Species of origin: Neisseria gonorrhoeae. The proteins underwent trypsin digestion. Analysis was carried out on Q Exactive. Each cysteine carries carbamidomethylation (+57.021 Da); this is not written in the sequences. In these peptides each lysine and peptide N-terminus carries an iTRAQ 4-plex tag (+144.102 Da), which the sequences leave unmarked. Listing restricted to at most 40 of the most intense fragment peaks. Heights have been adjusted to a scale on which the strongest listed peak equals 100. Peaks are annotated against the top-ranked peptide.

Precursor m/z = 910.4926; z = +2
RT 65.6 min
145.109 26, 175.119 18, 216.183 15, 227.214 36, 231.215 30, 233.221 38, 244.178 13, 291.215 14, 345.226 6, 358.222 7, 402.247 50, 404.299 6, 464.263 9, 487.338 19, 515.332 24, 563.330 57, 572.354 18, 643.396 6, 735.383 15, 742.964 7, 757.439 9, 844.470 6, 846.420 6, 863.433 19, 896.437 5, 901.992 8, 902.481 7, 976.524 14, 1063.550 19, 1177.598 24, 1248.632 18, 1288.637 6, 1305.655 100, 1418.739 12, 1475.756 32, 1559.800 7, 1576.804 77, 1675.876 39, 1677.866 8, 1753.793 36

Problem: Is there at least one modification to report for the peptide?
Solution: None.

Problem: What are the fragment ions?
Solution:
- y1 +R, 175.119
- y4 +AFA, 464.263
- y5 +V, 563.330
- y7 +GD, 735.383
- y8 +Q, 863.433
- y9 +I, 976.524
- y10 +S, 1063.550
- y11 +N, 1177.598
- y12 +A, 1248.632
- y13 +G, 1305.655
- y14 +I, 1418.739
- y15 +G, 1475.756
- y16 +T, 1576.804
- b1 +V, 244.178
- b2 +T, 345.226
- b3 +G, 402.247
- b4 +I, 515.332
- b5 +G, 572.354
- b6 +A, 643.396
- b7 +N, 757.439
- b8 +S, 844.470
- y8-NH3, 846.420
- y13-NH3, 1288.637
- y16-NH3, 1559.800
- a1, 216.183
- a4, 487.338
- intact tag, 145.109

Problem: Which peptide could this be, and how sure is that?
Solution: VTGIGANSIQGDVAFAR
Confidence in the match: 99%